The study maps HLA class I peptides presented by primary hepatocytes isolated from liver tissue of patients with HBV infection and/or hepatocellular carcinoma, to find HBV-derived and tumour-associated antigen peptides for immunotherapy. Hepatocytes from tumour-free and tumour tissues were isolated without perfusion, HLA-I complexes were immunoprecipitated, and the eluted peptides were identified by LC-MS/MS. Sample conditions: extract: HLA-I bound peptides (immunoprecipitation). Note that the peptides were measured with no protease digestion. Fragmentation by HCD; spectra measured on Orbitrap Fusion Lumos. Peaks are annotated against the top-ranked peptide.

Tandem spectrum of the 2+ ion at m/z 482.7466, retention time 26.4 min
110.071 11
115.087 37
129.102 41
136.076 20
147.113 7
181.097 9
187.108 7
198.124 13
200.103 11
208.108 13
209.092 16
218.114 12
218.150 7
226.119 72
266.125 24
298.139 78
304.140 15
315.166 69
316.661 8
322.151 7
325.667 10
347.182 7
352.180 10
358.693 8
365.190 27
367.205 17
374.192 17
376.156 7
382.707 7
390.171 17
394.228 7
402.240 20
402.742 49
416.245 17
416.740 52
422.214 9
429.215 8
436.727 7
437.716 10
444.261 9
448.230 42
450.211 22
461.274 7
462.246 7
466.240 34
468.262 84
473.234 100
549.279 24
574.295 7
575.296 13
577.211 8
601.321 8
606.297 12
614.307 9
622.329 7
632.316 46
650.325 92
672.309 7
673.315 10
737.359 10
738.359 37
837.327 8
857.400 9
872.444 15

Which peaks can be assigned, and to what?
218.114 y2; 315.166 y3; 322.151 b3; 450.211 b4; 549.279 b5; 650.325 b6; 325.667 b6++; 374.192 b7++; 200.103 y2-H2O; 298.139 y3-NH3; 304.140 b3-H2O; 632.316 b6-H2O; 316.661 b6-H2O++; 365.190 b7-H2O++; 429.215 b8-H2O++; 422.214 a4; 622.329 a6; 462.246 internal PHQV; 466.240 internal HQVT; 110.071 imm(H)

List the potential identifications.
1) SPHQVTPQA [0.99]